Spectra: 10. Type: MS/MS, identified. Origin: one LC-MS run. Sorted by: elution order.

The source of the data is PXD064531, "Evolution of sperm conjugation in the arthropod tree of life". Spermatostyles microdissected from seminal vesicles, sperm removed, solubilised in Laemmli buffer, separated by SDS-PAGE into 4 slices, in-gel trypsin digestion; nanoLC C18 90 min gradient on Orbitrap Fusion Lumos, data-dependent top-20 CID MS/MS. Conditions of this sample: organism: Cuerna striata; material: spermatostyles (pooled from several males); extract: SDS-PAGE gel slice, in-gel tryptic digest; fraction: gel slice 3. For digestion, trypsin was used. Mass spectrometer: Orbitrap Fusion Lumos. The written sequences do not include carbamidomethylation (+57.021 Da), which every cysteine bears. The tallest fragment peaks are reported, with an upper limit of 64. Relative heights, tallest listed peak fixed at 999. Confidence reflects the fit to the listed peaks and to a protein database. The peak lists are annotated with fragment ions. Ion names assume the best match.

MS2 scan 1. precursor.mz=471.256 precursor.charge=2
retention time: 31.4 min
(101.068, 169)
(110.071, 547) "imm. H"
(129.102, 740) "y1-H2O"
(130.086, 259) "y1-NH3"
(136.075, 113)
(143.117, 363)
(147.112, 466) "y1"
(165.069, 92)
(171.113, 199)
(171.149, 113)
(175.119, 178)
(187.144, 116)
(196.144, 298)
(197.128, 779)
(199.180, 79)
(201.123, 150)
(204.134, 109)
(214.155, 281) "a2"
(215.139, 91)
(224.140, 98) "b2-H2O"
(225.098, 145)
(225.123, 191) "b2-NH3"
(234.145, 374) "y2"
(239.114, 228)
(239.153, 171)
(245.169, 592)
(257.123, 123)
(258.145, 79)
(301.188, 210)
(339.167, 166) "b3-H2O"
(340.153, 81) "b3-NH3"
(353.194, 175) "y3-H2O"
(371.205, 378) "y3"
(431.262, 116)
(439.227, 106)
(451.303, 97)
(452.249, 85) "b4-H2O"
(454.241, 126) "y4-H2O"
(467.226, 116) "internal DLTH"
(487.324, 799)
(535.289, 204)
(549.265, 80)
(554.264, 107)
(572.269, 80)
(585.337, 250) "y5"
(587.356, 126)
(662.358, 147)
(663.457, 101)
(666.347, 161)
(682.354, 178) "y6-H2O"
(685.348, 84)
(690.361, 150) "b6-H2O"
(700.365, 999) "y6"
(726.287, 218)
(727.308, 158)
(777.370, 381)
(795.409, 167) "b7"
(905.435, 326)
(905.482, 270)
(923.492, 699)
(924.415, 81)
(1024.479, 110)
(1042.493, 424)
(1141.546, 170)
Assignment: QLDLTHSK
Estimated confidence: 0.99
Modified residues: none

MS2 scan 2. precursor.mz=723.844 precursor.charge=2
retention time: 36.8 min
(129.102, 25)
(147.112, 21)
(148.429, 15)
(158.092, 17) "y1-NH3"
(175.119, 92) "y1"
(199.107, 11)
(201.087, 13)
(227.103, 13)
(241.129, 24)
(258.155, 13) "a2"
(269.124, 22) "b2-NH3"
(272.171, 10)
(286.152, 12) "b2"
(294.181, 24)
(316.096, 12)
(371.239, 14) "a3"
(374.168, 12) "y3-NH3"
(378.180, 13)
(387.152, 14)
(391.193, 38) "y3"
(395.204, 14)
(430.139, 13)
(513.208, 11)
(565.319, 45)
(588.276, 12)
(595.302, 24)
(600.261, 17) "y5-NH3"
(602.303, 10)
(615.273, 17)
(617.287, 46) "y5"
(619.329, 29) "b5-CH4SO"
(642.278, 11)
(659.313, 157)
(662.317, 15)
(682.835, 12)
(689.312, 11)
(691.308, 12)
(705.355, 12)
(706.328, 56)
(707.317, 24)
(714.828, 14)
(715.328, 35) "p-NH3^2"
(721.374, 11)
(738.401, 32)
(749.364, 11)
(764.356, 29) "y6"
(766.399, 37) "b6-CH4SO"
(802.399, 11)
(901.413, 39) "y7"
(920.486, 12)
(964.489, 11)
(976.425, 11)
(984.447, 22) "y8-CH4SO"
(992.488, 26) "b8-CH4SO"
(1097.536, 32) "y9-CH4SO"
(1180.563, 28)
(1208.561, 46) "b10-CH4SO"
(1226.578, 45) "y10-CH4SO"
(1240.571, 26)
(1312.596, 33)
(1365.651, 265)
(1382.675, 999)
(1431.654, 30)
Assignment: RELM[Oxidation]HFPESER
Estimated confidence: 0.90
Modified residues: oxidation on M4

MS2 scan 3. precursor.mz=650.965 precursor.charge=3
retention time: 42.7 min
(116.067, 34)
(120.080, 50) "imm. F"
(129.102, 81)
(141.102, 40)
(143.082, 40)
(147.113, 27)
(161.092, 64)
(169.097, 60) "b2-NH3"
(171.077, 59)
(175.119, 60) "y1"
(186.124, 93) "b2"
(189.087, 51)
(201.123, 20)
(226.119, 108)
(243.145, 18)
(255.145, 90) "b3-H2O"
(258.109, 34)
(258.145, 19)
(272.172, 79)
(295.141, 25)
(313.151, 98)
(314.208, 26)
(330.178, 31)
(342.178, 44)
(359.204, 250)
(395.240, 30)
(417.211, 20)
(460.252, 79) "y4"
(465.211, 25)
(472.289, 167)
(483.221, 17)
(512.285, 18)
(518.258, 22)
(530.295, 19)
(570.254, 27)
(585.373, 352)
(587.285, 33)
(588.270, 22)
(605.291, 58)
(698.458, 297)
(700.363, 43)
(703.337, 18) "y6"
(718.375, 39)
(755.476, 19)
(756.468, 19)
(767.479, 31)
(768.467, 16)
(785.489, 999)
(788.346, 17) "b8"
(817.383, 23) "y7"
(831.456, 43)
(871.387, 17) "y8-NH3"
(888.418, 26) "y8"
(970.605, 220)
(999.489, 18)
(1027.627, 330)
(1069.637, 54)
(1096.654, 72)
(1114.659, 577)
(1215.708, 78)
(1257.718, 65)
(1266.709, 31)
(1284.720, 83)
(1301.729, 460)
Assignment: GKSEGDDVFQANNEPSTR
Estimated confidence: 0.90
Modified residues: none

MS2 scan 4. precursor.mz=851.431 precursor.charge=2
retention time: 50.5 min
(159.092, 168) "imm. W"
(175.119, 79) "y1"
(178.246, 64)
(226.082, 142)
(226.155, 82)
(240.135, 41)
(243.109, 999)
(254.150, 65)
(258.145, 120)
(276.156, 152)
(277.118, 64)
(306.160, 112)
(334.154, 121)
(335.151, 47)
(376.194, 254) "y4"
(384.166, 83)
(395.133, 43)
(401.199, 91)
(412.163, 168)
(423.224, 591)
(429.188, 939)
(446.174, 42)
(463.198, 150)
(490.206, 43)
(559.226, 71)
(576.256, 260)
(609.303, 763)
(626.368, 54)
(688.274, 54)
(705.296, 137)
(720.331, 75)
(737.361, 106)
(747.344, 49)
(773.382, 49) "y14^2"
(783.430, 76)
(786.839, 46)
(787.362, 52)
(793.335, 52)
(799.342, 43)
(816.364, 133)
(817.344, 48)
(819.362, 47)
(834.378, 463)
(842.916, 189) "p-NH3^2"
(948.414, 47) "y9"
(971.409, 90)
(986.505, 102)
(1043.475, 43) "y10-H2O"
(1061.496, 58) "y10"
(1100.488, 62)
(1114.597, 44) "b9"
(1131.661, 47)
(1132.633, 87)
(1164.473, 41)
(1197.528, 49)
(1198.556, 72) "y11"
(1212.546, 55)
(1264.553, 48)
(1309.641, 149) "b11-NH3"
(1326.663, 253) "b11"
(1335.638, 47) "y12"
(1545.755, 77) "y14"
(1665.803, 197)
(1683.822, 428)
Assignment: RPIHHLSWSPDGGSR
Estimated confidence: 0.99
Modified residues: none

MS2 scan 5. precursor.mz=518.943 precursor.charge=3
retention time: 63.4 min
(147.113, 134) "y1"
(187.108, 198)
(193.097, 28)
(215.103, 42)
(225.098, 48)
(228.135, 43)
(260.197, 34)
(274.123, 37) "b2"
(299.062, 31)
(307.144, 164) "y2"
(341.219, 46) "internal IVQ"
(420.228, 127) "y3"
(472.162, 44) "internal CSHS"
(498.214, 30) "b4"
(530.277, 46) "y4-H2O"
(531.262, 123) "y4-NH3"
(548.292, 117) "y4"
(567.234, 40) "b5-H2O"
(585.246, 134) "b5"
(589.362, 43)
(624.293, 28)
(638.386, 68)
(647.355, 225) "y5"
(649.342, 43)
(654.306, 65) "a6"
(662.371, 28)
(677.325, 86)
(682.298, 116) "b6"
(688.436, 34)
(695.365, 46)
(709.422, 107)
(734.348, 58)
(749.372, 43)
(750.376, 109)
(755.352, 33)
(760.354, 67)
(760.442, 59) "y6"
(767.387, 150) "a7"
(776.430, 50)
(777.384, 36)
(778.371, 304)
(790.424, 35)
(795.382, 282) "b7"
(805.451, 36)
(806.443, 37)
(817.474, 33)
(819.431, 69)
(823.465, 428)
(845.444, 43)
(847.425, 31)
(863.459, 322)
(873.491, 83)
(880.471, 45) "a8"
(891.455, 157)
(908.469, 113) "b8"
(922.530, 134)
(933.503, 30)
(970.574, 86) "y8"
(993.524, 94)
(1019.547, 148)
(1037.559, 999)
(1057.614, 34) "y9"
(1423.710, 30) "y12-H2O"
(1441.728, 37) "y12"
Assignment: ICSHSPLIVQLCK
Estimated confidence: 0.99
Modified residues: only the fixed ones

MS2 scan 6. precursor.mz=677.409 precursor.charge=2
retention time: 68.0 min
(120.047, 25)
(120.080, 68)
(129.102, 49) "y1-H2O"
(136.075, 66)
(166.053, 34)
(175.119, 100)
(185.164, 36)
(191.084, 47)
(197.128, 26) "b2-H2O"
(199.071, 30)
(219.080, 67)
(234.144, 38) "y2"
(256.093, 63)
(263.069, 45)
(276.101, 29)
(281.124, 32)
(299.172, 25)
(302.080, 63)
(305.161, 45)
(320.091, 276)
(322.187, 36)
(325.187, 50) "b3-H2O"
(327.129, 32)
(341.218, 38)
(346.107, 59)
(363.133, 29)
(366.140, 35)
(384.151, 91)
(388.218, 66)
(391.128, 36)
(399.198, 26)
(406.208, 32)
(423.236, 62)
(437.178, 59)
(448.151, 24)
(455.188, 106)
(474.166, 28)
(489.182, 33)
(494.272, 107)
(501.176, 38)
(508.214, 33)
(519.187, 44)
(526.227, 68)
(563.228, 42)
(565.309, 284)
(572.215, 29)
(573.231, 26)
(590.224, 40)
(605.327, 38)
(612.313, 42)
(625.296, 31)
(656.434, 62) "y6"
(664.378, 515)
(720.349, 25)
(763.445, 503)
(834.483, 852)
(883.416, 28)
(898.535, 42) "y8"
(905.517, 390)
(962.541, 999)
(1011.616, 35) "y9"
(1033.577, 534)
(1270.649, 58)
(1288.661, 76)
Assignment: ITQLNQPLLVSK
Estimated confidence: 0.90
Modified residues: none
Probable second peptide in the scan: GDM[Oxidation]AGAAVVAATFR, charge 2, m/z 676.83; its peaks: y1 175.12, b3 320.09, y2 322.19, b4 391.13, y3 423.24, b5 448.15, y4 494.27, b6 519.19, y5 565.31, b7 590.22, y6 664.38, y7 763.45, y8 834.48, y9 905.52, y10 962.54, y11 1033.58

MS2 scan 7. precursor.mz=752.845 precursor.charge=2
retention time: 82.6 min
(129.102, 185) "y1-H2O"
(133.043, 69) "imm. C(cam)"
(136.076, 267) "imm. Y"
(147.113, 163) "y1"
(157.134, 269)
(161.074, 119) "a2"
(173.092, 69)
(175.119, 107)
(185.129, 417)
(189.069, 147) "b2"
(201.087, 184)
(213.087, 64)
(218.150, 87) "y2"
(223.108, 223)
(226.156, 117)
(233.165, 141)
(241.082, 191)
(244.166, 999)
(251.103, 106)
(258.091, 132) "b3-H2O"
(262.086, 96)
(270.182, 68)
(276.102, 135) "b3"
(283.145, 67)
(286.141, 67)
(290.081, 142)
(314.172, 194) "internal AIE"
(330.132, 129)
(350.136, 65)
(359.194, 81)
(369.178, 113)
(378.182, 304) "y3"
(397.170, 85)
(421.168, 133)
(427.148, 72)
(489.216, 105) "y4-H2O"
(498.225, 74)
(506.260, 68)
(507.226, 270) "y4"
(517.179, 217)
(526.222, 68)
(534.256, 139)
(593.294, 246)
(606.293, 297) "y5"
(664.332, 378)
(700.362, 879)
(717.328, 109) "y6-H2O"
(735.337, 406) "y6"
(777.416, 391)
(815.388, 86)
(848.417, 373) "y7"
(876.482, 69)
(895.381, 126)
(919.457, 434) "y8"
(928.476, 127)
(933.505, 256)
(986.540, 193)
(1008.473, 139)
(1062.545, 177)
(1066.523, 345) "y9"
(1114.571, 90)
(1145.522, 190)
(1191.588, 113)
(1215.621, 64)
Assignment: GMSYFAIEVECAK
Estimated confidence: 0.99
Modified residues: only the fixed ones

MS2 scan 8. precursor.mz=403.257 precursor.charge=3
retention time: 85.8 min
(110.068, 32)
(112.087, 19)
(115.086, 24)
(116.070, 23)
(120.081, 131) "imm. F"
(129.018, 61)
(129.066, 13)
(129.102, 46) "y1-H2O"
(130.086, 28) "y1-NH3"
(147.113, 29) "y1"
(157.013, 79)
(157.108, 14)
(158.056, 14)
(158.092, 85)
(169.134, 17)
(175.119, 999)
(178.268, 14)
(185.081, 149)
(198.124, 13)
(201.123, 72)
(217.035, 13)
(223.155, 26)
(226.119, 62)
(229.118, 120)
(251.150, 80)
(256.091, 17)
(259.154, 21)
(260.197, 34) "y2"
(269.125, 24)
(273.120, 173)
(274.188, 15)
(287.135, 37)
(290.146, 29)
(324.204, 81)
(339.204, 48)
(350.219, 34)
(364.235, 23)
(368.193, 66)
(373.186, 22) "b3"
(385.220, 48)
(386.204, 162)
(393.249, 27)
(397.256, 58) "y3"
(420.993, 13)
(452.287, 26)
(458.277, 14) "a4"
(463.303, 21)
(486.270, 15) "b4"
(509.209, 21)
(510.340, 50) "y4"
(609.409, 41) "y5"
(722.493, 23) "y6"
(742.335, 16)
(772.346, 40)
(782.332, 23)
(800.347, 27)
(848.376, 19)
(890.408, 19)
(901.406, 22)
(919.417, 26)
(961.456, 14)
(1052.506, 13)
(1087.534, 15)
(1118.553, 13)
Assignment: FPQILVIHLK
Estimated confidence: 0.90
Modified residues: none

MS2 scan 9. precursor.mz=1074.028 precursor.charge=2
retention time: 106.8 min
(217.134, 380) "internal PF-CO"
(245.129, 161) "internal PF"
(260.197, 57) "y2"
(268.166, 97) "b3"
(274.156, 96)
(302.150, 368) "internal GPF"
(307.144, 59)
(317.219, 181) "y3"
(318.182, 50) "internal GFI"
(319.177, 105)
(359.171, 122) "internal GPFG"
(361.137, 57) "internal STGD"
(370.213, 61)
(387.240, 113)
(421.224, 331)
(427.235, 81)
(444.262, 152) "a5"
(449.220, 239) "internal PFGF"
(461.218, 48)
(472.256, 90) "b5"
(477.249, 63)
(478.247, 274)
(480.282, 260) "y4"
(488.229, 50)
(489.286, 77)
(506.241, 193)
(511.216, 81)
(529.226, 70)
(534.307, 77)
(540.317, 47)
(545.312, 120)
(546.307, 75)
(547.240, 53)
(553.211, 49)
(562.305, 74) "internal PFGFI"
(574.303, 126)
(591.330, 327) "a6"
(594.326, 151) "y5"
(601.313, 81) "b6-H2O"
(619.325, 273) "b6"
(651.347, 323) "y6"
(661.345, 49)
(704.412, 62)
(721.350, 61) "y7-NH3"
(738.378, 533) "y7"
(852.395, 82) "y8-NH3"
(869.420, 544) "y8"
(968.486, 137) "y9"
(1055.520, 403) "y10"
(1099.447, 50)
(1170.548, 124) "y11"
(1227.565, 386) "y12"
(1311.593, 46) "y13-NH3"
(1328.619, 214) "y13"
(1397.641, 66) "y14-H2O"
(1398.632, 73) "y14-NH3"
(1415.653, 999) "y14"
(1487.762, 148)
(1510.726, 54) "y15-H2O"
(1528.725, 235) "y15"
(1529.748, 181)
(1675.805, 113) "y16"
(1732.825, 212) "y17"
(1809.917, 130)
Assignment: LGPFGFISTGDSVMSGNYGLK
Estimated confidence: 0.99
Modified residues: none

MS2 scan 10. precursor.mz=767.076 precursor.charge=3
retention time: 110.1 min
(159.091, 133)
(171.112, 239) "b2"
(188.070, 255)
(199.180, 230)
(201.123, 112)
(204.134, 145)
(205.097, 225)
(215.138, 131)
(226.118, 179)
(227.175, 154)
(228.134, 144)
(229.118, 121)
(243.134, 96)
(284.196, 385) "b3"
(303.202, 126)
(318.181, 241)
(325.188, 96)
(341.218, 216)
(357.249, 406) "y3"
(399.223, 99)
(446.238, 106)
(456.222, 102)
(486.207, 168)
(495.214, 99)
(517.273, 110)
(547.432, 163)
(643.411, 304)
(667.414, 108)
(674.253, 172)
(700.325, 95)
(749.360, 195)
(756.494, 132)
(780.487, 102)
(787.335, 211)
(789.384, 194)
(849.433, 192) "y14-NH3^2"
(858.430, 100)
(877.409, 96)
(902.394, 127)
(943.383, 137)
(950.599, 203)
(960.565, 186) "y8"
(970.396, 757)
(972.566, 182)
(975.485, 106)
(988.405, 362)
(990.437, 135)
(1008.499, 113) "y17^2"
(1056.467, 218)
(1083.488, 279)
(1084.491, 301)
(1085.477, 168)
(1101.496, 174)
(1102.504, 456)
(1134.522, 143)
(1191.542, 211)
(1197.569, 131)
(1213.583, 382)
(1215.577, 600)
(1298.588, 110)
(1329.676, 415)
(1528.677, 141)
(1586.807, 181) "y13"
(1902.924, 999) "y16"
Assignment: GILLGMQTCDHILEITFPIK
Estimated confidence: 0.90
Modified residues: only the fixed ones